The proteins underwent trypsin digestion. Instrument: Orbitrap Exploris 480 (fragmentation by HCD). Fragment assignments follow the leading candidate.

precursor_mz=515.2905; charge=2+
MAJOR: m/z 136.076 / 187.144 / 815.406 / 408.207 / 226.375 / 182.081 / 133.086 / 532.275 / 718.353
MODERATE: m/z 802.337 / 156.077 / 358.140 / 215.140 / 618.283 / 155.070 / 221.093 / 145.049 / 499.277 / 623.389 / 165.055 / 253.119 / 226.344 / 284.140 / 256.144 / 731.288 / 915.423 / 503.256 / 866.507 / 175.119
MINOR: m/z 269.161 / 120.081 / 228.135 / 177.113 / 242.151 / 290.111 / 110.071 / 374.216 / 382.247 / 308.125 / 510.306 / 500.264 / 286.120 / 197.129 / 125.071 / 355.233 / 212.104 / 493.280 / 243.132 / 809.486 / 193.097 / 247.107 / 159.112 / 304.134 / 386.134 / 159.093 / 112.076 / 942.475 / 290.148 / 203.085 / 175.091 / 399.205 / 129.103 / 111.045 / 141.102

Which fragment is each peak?
immonium H 110.071
immonium Y 136.076
y1 156.077
a2 193.097
b2-H2O 203.085
b2 221.093
y2 269.161
b3-H2O 290.111
b3 308.125
int IQL 355.233
y3 382.247
y4-NH3 493.280
y4 510.306
y5 623.389
y7 809.486
y8 866.507

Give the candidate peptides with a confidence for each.
YGSVIQLLH (0.99)

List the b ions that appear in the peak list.
b2 and b3.

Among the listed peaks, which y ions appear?
y1, y2, y3, y4, y5, y7 and y8.

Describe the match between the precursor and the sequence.
Taking 515.2900 as the calculated m/z, the error equals +0.9 ppm.

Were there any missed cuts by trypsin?
Missed cleavages: none.